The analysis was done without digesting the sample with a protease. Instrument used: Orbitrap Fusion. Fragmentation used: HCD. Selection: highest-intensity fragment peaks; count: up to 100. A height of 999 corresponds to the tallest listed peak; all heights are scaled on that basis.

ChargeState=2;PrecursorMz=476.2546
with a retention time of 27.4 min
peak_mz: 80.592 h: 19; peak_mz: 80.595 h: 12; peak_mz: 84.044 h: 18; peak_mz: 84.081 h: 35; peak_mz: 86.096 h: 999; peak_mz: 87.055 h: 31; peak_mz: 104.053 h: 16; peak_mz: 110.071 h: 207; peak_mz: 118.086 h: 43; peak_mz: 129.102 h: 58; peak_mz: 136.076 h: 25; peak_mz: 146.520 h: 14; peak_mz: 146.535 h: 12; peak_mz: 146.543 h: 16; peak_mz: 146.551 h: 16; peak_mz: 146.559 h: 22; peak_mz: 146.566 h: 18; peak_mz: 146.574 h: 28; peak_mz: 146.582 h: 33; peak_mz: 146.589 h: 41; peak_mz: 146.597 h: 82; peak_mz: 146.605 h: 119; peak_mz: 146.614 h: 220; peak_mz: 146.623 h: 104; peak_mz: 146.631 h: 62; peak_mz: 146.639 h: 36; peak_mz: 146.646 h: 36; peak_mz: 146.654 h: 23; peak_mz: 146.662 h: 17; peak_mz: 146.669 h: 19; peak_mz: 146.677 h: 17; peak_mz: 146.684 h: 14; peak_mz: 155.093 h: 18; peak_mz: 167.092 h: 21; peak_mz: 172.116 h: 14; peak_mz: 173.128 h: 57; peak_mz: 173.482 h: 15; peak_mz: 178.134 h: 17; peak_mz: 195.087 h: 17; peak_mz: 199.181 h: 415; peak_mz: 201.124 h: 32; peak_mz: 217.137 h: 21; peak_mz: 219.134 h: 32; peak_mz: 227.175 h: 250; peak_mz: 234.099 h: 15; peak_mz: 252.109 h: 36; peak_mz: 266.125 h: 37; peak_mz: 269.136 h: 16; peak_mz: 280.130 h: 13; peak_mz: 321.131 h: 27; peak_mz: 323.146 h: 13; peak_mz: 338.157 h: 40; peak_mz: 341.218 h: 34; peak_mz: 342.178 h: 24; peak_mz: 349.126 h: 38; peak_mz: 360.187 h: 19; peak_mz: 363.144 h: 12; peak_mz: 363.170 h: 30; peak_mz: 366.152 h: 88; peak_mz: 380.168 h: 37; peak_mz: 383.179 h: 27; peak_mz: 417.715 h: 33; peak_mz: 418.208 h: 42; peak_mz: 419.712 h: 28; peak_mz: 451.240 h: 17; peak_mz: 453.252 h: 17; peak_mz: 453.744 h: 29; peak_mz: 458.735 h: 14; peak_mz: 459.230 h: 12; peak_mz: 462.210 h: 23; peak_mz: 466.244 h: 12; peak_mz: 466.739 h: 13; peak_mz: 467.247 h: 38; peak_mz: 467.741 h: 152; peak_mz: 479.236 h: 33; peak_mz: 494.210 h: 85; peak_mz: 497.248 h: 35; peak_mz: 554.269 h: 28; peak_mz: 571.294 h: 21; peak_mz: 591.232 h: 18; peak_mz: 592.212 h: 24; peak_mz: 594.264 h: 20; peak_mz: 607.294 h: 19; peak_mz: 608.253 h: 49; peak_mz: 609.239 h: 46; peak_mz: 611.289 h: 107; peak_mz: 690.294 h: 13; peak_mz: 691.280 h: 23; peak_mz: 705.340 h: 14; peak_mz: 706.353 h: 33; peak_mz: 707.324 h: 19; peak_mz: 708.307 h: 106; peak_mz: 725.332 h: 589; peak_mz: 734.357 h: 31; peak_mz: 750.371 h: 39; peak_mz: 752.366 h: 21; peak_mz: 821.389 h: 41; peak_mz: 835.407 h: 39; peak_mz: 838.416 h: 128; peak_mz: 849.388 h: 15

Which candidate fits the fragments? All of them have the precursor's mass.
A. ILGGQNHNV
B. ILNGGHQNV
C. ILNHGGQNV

ILNGGHQNV, labeled B. Matched fragment ions of the b and y series: 9 for A, 12 for B and 10 for C.

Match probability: 0.99
Marked peaks: y1 (118.086); y3 (360.187); y4 (497.248); y5 (554.269); y6 (611.289); y7 (725.332); y7++ (363.170); y8 (838.416); y8++ (419.712); b2 (227.175); b3 (341.218); b8++ (417.715); y3-H2O (342.178); y4-H2O (479.236); y6-NH3 (594.264); y7-NH3 (708.307); y8-NH3 (821.389); a2 (199.181); prec-H2O++ (467.247); prec-NH3++ (467.741); internal-GH-CO (167.092); internal-GH (195.087); internal-GGH (252.109); internal-HQ (266.125); internal-GHQ (323.146); internal-NGGH (366.152); internal-HQN (380.168); Q-NH3 immonium (84.044); L/I immonium (86.096); N immonium (87.055); H immonium (110.071)